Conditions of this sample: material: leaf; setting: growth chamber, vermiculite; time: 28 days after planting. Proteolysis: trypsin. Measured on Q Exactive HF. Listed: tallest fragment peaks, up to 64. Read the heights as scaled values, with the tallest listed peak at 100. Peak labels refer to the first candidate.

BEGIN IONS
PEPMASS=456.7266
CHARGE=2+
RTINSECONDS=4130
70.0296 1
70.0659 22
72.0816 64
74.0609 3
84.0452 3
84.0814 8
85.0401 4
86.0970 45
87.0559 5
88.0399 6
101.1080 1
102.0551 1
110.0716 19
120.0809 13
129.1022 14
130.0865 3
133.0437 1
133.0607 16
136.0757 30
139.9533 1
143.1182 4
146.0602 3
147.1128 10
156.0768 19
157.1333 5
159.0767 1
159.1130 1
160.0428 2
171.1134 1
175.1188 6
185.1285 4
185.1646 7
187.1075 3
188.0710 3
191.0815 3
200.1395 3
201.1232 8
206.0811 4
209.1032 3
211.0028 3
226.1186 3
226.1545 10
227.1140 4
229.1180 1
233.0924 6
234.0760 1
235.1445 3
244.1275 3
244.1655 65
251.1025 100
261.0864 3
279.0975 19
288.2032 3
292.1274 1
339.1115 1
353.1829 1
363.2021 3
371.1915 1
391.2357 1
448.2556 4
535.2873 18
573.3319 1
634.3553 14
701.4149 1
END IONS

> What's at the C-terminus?
Residue: lysine (K).

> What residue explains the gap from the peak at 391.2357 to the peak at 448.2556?
Peak-to-peak difference 57.0199; matches glycine (G), residue mass 57.0215.

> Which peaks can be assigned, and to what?
- Imm-P, 70.0659
- Imm-V, 72.0816
- Imm-K-NH3, 84.0814
- a1, 88.0399
- Imm-K, 101.1080
- Imm-F, 120.0809
- y1-H2O, 129.1022
- y1-NH3, 130.0865
- Imm-Y, 136.0757
- y1, 147.1128
- int. VS-CO, 159.1130
- int. VS, 187.1075
- int. VSG-H2O, 226.1186
- y2-H2O, 226.1545
- int. VSG, 244.1275
- y2, 244.1655
- a2, 251.1025
- b2-H2O, 261.0864
- b2, 279.0975
- int. SGF, 292.1274
- y3, 391.2357
- y4, 448.2556
- y5, 535.2873
- y6, 634.3553

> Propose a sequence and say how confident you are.
DYVSGFPK, 99%

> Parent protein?
Enoyl reductase (ER) domain-containing protein (LOC100811802, A0A0R0KSS1), residues 13 to 20; the same sequence is also encoded elsewhere (other genes: 1).